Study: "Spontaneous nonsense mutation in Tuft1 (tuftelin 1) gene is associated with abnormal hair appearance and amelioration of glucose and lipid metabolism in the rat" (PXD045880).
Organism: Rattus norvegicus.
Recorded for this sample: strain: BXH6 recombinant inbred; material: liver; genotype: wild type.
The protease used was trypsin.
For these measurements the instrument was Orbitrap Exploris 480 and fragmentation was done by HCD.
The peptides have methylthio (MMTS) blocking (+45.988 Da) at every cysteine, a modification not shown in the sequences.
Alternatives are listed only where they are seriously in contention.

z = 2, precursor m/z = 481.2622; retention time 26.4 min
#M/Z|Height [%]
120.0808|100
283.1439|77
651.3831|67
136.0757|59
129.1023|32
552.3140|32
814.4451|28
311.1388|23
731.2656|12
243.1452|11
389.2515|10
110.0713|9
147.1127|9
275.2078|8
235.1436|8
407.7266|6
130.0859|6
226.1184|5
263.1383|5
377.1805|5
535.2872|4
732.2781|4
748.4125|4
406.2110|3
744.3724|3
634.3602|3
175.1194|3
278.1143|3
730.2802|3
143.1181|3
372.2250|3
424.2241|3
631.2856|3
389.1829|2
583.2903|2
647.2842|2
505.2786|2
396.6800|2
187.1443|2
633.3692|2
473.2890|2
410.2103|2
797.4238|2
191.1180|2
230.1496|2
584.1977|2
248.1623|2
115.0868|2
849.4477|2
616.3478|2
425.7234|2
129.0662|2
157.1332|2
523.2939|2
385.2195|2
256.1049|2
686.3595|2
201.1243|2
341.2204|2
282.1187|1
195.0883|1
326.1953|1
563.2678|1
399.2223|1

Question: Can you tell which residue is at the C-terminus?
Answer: K = lysine.

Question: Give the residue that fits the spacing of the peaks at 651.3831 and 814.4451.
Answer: Difference 163.0620, in line with tyrosine (Y) (residue mass 163.0633).

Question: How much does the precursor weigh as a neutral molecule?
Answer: Subtract 1.00728 from the m/z and multiply the result by 2: 960.510 Da.

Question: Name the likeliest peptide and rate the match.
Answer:
1) FYVYNKK | 99%

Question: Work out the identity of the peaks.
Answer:
- 120.0808: F immonium
- 129.1023: y1-H2O
- 130.0859: y1-NH3
- 136.0757: Y immonium
- 147.1127: y1
- 235.1436: internal YV-CO
- 243.1452: internal NK
- 263.1383: internal YV
- 275.2078: y2
- 278.1143: internal YN
- 283.1439: a2
- 311.1388: b2
- 326.1953: y5²⁺
- 372.2250: y3-NH3
- 377.1805: internal VYN
- 389.2515: y3
- 406.2110: internal YNK
- 407.7266: y6²⁺
- 410.2103: b3
- 505.2786: internal VYNK
- 535.2872: y4-NH3
- 552.3140: y4
- 634.3602: y5-NH3
- 651.3831: y5
- 797.4238: y6-NH3
- 814.4451: y6

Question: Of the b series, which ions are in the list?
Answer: b2 and b3.

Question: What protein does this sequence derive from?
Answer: Serine beta-lactamase-like protein LACTB, mitochondrial (Lactb, D3ZFJ6), residues 377 to 383.

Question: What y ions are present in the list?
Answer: y1, y2, y3, y4, y5 and y6.

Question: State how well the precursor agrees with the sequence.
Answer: We calculate m/z 481.2607, so the error is +3.1 ppm.